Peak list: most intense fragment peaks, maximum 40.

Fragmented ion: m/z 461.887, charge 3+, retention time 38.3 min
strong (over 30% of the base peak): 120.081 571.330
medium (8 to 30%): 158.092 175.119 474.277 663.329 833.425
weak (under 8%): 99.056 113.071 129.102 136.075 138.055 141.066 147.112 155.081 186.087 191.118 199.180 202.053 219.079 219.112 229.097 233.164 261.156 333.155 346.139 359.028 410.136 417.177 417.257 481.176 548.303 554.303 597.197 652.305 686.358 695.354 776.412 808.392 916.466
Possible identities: {"NAFAM[Oxidation]FDPGNKR": "99%"}
Elemental formula: C60H90N18O18S | Calculated monoisotopic mass: 1382.6401 Da | Intensity explained: 71% | Bond coverage: 8 of 11 | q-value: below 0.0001 | Precursor neutral mass: 1382.639 Da
Peak assignments: 120.081 = imm(F) | 155.081 = PG internal | 158.092 = a2 | 175.119 = y1 | 186.087 = b2 | 191.118 = AF-28 internal | 219.079 = AM[Oxidation] internal | 219.112 = AF internal | 333.155 = b3 | 410.136 = M[Oxidation]FD internal | 417.177 = FDPG internal | 417.257 = y3 | 474.277 = y4 | 481.176 = AM[Oxidation]FD internal | 554.303 = y5-17 | 571.330 = y5 | 686.358 = y6 | 833.425 = y7 | 916.466 = y8-64
Another precursor seems to contribute: FLDSSIGGK (2+), giving 147.112 = y1 | 261.156 = y3 | 548.303 = y6 | 663.329 = b6 | 776.412 = y8

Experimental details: Taxonomy: Schistosoma mansoni. Conditions of this sample: material: esophageal fragment of adult worm; time: adult, 45 days after mouse infection. For digestion, trypsin was used. Instrument used: Q Exactive HF.